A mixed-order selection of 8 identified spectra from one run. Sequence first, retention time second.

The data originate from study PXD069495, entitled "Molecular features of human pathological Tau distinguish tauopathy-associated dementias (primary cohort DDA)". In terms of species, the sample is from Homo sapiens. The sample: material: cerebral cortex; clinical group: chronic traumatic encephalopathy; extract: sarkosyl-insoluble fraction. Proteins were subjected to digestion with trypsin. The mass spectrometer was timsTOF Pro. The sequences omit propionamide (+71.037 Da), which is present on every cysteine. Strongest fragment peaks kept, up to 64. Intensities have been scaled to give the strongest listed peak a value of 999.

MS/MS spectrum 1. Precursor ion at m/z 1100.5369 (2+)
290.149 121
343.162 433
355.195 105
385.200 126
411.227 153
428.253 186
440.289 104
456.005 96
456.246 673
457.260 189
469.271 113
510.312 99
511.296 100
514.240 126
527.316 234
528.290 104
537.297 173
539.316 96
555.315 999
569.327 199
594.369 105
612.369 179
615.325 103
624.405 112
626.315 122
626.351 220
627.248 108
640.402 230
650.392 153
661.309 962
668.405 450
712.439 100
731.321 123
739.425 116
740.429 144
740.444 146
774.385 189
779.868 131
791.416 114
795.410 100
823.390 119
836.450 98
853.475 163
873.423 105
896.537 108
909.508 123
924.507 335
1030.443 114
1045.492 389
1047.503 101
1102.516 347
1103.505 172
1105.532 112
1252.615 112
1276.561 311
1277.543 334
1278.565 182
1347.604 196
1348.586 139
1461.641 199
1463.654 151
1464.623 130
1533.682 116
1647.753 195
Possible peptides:
1) DLGGIVLANACGPCIGQWDR (almost certain)
Fragment annotation: 290.149 [y2], 343.162 [b4], 428.253 [a5], 456.246 [b5], 527.316 [a6], 537.297 [b6-H2O], 555.315 [b6], 640.402 [a7], 650.392 [b7-H2O], 661.309 [y5], 668.405 [b7], 731.321 [y12++], 739.425 [b8], 774.385 [y6], 823.390 [y14++], 836.450 [b9-NH3], 853.475 [b9], 924.507 [b10], 1045.492 [y8], 1102.516 [y9], 1252.615 [b13], 1276.561 [y10], 1347.604 [y11], 1461.641 [y12]
tR = 87.6 min

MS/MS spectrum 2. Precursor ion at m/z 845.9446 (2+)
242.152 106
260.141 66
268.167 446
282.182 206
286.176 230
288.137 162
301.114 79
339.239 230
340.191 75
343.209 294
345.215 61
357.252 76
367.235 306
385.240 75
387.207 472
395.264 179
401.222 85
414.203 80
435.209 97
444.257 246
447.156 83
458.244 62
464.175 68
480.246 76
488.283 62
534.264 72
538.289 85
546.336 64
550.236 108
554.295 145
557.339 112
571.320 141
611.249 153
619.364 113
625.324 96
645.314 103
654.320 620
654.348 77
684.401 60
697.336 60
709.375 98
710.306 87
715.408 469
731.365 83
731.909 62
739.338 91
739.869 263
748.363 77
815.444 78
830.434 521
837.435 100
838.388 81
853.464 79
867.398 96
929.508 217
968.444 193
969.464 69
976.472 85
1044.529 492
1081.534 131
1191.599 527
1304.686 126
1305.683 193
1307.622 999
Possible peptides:
1) VLCLFDVDGTLTPAR (almost certain)
Fragment annotation: 343.209 [y3], 387.207 [b3], 401.222 [internal LCL], 444.257 [y4], 550.236 [internal CLFD], 557.339 [y5], 715.408 [y7], 731.365 [y13-NH3++], 739.869 [y13++], 830.434 [y8], 837.435 [prec-NH3++], 929.508 [y9], 976.472 [b8], 1044.529 [y10], 1191.599 [y11], 1304.686 [y12], 1305.683 [y12 isotope]
Another precursor seems to contribute: ALTVPELTQQMFDAK (2+), giving 286.176 [b3], 480.246 [y4], 739.338 [y6], 867.398 [y7], 968.444 [y8], 1081.534 [y9], 1307.622 [y11]
tR = 84.5 min

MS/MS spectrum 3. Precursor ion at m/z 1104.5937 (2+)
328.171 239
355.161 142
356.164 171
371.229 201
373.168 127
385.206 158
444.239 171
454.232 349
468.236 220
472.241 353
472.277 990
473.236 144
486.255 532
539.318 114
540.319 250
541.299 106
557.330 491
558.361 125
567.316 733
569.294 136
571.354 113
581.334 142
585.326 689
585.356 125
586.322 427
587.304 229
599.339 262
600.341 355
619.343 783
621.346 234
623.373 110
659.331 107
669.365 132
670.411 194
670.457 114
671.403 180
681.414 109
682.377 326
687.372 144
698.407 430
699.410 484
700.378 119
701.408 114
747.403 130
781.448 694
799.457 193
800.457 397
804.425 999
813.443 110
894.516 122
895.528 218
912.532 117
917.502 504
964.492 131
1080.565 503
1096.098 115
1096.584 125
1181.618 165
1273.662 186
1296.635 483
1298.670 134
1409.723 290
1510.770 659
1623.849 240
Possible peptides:
1) LVDGSLLTLDTYLGQFPDIK (almost certain)
Fragment annotation: 371.229 [internal GSLL], 373.168 [internal DGSL], 385.206 [b4], 454.232 [b5-H2O], 472.241 [b5], 472.277 [y4], 473.236 [internal FPDI], 557.330 [a6], 567.316 [b6-H2O], 585.326 [b6], 619.343 [y5], 670.411 [a7], 698.407 [b7], 747.403 [y6], 781.448 [b8-H2O], 799.457 [b8], 804.425 [y7], 894.516 [b9-H2O], 912.532 [b9], 917.502 [y8], 1080.565 [y9], 1096.098 [prec-NH3++], 1181.618 [y10], 1273.662 [b12-H2O], 1296.635 [y11], 1409.723 [y12], 1510.770 [y13], 1623.849 [y14]
tR = 100.0 min

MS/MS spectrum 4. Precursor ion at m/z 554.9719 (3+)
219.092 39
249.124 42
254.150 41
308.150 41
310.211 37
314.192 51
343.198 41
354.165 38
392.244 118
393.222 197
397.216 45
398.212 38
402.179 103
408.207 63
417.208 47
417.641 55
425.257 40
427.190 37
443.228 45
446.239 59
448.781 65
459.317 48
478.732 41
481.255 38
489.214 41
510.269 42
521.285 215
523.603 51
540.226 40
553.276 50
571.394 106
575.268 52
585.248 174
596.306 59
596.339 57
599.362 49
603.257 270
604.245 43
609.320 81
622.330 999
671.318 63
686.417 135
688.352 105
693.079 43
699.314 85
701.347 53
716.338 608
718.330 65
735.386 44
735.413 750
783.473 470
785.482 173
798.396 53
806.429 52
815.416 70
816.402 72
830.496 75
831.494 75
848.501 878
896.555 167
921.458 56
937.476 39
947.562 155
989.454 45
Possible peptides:
1) CVQSNIVLLTQAFR (almost certain)
Fragment annotation: 343.198 [internal LTQ], 393.222 [y3], 402.179 [b3], 443.228 [internal QSNI], 489.214 [b4], 521.285 [y4], 585.248 [b5-H2O], 603.257 [b5], 622.330 [y5], 699.314 [b6-NH3], 716.338 [b6], 735.413 [y6], 798.396 [b7-NH3], 815.416 [b7], 830.496 [y7-H2O], 831.494 [y7-H2O isotope], 848.501 [y7], 947.562 [y8]
tR = 82.3 min

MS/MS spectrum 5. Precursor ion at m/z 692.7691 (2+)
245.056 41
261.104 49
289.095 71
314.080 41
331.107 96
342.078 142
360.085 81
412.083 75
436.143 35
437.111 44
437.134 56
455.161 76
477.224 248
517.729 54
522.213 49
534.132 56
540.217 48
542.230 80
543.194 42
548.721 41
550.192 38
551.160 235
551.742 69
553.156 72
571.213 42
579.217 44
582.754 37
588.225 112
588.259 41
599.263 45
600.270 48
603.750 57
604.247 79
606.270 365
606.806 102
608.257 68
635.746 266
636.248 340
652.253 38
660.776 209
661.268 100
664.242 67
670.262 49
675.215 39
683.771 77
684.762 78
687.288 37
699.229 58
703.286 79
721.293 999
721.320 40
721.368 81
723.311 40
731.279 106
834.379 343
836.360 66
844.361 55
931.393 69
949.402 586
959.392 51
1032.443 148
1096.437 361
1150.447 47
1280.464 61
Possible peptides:
1) NCM[+15.9949]DIDECQR (almost certain)
Fragment annotation: 261.104 [a2], 289.095 [b2], 477.224 [y3], 534.132 [b4-NH3], 540.217 [y8-NH3++], 548.721 [y8++], 551.160 [b4], 588.259 [y4-H2O], 603.750 [y9-CH4SO++], 604.247 [y9-CH4SO++ isotope], 606.270 [y4], 635.746 [y9++], 636.248 [a5], 664.242 [b5], 683.771 [prec-H2O++], 703.286 [y5-H2O], 721.293 [y5], 834.379 [y6], 931.393 [y7-H2O], 949.402 [y7], 1032.443 [y8-CH4SO], 1096.437 [y8]
tR = 16.7 min

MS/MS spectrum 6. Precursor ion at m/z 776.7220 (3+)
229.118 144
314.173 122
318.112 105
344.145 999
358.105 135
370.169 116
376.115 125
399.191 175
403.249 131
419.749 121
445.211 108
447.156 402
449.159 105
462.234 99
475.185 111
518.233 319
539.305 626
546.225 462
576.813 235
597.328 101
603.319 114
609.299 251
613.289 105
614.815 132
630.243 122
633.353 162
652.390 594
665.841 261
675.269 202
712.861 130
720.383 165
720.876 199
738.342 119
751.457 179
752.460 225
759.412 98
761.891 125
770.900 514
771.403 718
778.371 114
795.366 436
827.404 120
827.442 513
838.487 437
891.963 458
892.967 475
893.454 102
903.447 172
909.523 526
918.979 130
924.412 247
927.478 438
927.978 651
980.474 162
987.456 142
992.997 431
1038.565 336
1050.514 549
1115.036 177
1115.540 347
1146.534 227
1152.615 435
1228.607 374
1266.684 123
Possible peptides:
1) VEDMAELTCLNEASVLHNLR (almost certain)
Fragment annotation: 229.118 [b2], 314.173 [internal AEL], 318.112 [internal DMA], 344.145 [b3], 358.105 [internal EDM-H2O], 376.115 [internal EDM], 419.749 [y7++], 445.211 [internal MAEL], 447.156 [internal EDMA], 475.185 [b4], 539.305 [y4], 546.225 [b5], 576.813 [y10++], 633.353 [y11++], 652.390 [y5], 675.269 [b6], 720.383 [y12++], 751.457 [y6], 761.891 [y13-H2O++], 770.900 [y13++], 771.403 [y13++ isotope], 827.442 [y14++], 838.487 [y7], 891.963 [y15++], 909.523 [y8], 918.979 [y16-NH3++], 927.478 [y16++], 927.978 [y16++ isotope], 992.997 [y17++], 1038.565 [y9], 1050.514 [y18++], 1115.036 [y19++], 1115.540 [y19++ isotope], 1152.615 [y10]
Another precursor seems to contribute: AFVHWYVGEGMEEGEFSEAR (3+), giving 462.234 [y4], 609.299 [y5], 738.342 [y6], 795.366 [y7], 903.447 [b7], 924.412 [y8], 1146.534 [b10]
tR = 79.9 min

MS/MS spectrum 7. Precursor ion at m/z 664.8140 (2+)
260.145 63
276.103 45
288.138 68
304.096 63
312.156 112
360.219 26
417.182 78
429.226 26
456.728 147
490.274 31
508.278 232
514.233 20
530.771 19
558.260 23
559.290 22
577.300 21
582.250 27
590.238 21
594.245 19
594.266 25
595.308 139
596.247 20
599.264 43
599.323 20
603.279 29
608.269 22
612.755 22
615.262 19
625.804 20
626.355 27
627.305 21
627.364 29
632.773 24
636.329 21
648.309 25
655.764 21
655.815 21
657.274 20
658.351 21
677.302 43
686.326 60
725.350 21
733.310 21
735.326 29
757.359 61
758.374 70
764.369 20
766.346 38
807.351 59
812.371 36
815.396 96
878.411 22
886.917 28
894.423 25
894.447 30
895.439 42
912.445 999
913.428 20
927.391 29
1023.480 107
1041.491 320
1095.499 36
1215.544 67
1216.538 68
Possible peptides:
1) ICEPGYSPTYK (almost certain)
Fragment annotation: 260.145 [a2], 276.103 [internal CE-CO], 288.138 [b2], 304.096 [internal CE], 417.182 [b3], 456.728 [y8++], 508.278 [y4], 514.233 [b4], 577.300 [y5-H2O], 595.308 [y5], 599.264 [y10-H2O++], 603.279 [internal PGYSPT], 608.269 [y10++], 655.815 [prec-H2O++], 758.374 [y6], 815.396 [y7], 912.445 [y8], 1023.480 [y9-H2O], 1041.491 [y9], 1215.544 [y10], 1216.538 [y10 isotope]
tR = 33.9 min

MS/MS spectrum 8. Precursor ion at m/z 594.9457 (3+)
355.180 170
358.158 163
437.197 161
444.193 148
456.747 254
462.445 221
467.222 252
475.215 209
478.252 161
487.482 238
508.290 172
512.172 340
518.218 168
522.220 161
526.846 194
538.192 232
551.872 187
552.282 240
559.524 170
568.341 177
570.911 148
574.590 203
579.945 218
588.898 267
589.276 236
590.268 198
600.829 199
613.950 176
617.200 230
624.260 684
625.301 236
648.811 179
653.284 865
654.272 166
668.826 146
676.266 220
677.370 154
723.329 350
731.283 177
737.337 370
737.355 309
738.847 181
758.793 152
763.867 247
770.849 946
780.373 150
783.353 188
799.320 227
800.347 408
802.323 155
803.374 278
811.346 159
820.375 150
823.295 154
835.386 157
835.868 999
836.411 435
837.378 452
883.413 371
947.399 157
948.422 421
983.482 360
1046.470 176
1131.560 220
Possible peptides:
1) LEDEHLVFFCQM[+15.9949]GK (almost certain)
Fragment annotation: 358.158 [b3], 589.276 [prec-NH3+++], 624.260 [b5], 648.811 [y10++], 653.284 [y5], 737.355 [b6], 738.847 [y12-CH4SO++], 770.849 [y12++], 800.347 [y6], 803.374 [y13-CH4SO++], 835.386 [y13++], 836.411 [b7], 883.413 [y7-CH4SO], 947.399 [y7], 983.482 [b8], 1046.470 [y8]
tR = 58.1 min